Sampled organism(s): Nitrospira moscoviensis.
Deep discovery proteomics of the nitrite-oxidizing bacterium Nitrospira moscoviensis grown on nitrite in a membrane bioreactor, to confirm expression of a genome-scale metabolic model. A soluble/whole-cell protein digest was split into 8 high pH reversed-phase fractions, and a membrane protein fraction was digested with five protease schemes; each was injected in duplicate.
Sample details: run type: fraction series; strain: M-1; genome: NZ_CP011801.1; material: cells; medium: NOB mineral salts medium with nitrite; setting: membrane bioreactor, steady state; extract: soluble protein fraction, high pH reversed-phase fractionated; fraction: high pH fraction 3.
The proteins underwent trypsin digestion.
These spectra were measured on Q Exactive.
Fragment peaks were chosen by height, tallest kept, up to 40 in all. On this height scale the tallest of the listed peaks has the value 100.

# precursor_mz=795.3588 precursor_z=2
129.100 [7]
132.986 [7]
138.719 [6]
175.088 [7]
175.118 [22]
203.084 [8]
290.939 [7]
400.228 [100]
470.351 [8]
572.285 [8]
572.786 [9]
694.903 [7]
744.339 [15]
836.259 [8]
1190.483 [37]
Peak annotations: [(175.088, "a2"), (175.118, "y1"), (203.084, "b2"), (400.228, "y3"), (572.285, "y9²⁺"), (572.786, "y9²⁺ isotope"), (1190.483, "b10")]
Proposed sequence: MAEDAWNTRDPQR - fairly confident
Modified residues: none
Monoisotopic mass: 1588.7052 Da
Precursor error: -1.4 ppm
Matched intensity: 75%
Bond coverage: 4 of 12
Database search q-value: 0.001
Protein match: 50S ribosomal protein L21 (NITMOv2_1282, A0A0K2G9U1)
Position in protein: 42-54
Taxon: Nitrospira moscoviensis
Neutral mass: 1588.703 Da
Residues whose order the peaks leave open: M1-A2, E3-D4, A5-D10, P11-Q12